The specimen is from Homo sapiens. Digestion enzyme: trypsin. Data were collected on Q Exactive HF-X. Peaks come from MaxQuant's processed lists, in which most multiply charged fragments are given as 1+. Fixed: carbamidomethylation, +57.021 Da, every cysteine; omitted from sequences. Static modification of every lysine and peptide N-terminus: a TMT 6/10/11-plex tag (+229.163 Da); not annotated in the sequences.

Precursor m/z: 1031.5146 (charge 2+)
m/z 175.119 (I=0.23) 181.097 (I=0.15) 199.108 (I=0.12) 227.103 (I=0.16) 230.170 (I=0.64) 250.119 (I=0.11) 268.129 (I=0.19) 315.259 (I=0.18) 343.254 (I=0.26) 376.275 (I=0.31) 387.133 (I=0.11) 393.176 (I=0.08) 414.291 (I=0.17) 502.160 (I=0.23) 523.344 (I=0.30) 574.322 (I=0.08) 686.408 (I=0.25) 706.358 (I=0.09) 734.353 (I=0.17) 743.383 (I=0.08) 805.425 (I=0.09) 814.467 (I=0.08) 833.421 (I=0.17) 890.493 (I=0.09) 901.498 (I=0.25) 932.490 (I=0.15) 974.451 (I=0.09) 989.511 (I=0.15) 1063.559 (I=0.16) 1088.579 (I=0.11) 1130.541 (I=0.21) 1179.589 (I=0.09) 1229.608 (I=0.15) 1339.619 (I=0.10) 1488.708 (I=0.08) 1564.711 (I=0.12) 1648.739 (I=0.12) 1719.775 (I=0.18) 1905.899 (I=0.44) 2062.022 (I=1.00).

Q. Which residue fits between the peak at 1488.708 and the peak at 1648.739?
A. The residue matching the gap of 160.031 is cysteine (C) with carbamidomethylation, residue mass 160.031.

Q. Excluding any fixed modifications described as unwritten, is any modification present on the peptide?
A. No, there is none to report.

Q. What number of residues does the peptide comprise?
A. The peptide is 16 residues long.

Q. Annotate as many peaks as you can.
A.
175.12 → y1 +R
974.45 → y8
1130.54 → y10 +GV
1229.61 → y11 +V
1488.71 → y13 +CV
1648.74 → y14 +C
1719.78 → y15 +A
343.25 → b1 +L
414.29 → b2 +A
574.32 → b3 +C
734.35 → b4 +C
833.42 → b5 +V
932.49 → b6 +V
989.51 → b7 +G
1088.58 → b8 +V
315.26 → a1
706.36 → a4
805.43 → a5
2062.02 → precursor
230.17 → cleaved tag

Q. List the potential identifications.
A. LACCVVGVCGPGLWER
Assignment confidence: 0.99
Close rivals: none

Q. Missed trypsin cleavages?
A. No.

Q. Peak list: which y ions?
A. y1, y8, y10, y11, y13, y14 and y15.

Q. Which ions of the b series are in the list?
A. b1, b2, b3, b4, b5, b6, b7 and b8.

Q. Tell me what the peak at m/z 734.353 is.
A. m/z 734.353, ion b4, the first 4 residues (LACC), charge 1+.